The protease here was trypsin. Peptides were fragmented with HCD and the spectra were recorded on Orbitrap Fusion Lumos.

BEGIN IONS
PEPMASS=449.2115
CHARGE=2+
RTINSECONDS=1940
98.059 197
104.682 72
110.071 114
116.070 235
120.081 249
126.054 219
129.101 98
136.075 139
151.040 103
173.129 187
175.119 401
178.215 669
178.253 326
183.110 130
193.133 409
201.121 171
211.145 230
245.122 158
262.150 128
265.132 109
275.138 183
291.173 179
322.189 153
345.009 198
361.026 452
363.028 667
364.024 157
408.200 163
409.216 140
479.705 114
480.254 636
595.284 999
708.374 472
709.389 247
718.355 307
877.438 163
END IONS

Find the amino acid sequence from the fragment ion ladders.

For the precursor at m/z 449.2115 in charge state 2+, the neutral mass is 896.408 Da.

Beginning at water plus a proton (19.018), read the y ions from the C-terminus:
y1 175.119: +156.101 = R
y2 262.150: +87.031 = S
y3 409.216: +147.066 = F
y4 480.254: +71.038 = A
y5 595.284: +115.030 = D
y6 708.374: +113.090 = L/I
Mass difference, last y ion to MH+: 189.04 = M(+15.99) with the terminal +42.01

The matched peptide is (+42.01)-M(+15.99)LDAFSR, calculated mass 896.406 Da. The ladders do not distinguish L from I.

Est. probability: 0.99
Matched peaks: [(120.081, "imm. F"), (175.119, "y1+"), (245.122, "y2-NH3+"), (262.150, "y2+"), (275.138, "a2+"), (409.216, "y3+"), (480.254, "y4+"), (595.284, "y5+"), (708.374, "y6+")]